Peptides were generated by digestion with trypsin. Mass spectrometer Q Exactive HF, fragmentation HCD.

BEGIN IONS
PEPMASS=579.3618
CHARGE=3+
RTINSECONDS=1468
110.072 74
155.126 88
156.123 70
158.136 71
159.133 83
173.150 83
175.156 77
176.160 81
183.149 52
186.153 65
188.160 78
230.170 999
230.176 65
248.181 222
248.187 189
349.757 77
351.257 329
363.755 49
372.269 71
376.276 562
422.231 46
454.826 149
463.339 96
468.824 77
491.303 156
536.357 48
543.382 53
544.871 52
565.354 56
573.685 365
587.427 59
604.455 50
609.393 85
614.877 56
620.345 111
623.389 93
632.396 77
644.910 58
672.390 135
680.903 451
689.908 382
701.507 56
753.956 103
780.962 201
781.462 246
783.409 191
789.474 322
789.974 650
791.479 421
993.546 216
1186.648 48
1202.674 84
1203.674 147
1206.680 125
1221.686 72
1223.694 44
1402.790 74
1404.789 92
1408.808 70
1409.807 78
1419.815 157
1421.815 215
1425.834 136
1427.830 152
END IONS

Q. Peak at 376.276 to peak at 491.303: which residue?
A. The step is 115.027; aspartate (D) has residue mass 115.027 and matches it.

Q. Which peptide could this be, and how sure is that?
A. (tmt)-K(tmt)RPIYEDK(tmt)
Assignment confidence: 99%

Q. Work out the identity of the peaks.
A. 230.170 cleaved tag, 363.755 b2-NH3++, 372.269 b2++, 376.276 y1, 468.824 b4-NH3++, 491.303 y2, 573.685 precursor-NH3+++, 587.427 b1, 614.877 b6-NH3++, 620.345 y3, 623.389 b6++, 672.390 b7-NH3++, 680.903 b7++, 783.409 y4, 993.546 y6

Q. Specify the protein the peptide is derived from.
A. Eukaryotic translation initiation factor 5B (EIF5B, O60841), residues 442 to 449.

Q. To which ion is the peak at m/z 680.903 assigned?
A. The identity of the m/z 680.903 peak is b7++: the first 7 residues (KRPIYED), charge 2+.

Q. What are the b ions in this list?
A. b1, b2, b6 and b7.